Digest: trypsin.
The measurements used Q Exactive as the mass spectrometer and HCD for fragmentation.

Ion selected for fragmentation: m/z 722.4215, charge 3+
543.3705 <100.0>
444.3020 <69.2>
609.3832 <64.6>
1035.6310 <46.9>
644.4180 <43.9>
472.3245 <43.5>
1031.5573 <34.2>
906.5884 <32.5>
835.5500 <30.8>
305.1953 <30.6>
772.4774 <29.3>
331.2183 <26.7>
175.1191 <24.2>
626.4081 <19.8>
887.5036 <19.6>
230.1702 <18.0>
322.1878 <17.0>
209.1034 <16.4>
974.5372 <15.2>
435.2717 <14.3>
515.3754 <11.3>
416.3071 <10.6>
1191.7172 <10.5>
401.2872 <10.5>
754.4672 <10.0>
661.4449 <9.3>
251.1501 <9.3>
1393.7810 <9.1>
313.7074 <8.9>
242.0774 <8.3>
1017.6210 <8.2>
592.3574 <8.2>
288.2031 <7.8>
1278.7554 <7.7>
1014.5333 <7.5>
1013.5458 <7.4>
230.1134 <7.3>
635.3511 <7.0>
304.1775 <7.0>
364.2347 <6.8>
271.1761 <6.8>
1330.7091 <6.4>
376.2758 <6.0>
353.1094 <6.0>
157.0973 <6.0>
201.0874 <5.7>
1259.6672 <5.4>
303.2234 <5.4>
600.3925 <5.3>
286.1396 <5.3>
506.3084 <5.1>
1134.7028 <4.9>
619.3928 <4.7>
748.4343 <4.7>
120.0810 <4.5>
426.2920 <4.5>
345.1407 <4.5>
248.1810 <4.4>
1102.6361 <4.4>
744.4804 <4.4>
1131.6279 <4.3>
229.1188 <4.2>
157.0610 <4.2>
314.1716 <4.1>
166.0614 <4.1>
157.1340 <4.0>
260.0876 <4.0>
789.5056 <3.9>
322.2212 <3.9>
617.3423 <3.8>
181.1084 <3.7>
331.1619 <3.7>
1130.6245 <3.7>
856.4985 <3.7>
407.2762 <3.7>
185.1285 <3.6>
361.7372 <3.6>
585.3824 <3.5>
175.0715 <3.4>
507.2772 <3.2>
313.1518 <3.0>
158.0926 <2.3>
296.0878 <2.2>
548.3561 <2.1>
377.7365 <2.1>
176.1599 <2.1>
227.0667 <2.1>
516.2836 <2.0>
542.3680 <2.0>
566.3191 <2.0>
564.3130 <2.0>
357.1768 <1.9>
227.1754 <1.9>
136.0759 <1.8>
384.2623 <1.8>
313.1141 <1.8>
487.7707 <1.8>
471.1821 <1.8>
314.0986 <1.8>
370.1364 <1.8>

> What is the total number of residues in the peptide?
Number of residues: 18.

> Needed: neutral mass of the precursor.
2164.243 Da, i.e. (m/z − 1.00728) × 3.

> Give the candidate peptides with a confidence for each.
[+229.1629]-TLVTQN[+0.9840]SGVEALIHAILR
Confidence: 0.99

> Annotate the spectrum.
157.10 int GV; 157.13 int AL-28; 158.09 y1-17; 175.12 y1; 181.11 int HA-28; 185.13 int AL; 201.09 int EA; 209.10 int HA; 227.18 int LI; 229.12 int VE; 230.11 int TQ; 230.17 cleaved tag; 242.08 int N[+0.9840]SG-18; 251.15 int IH; 260.09 int N[+0.9840]SG; 271.18 y2-17; 286.14 int GVE; 288.20 y2; 303.22 a1; 305.20 y5^2; 314.17 int EAL; 322.19 int IHA; 331.22 b1; 345.14 int TQN[+0.9840]; 357.18 int GVEA; 361.74 y6^2; 364.23 int LIH; 384.26 y3-17; 401.29 y3; 416.31 a2; 426.29 b2-18; 435.27 int ALIH; 444.30 b2; 472.32 y4; 515.38 a3; 543.37 b3; 592.36 y5-17; 609.38 y5; 626.41 b4-18; 644.42 b4; 744.48 a5; 754.47 b5-18; 772.48 b5; 835.55 y7; 887.50 b6; 906.59 y8; 974.54 b7; 1013.55 b8-18; 1014.53 b8-17; 1017.62 y9-18; 1031.56 b8; 1035.63 y9; 1102.64 a9; 1130.62 b9; 1131.63 b9 13C; 1134.70 y10; 1191.72 y11; 1259.67 b10; 1278.76 y12; 1330.71 b11; 1393.78 y13

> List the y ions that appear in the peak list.
y1, y2, y3, y4, y5, y6, y7, y8, y9, y10, y11, y12 and y13.

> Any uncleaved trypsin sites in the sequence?
No site was missed.

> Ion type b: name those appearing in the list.
b1, b2, b3, b4, b5, b6, b7, b8, b9, b10 and b11.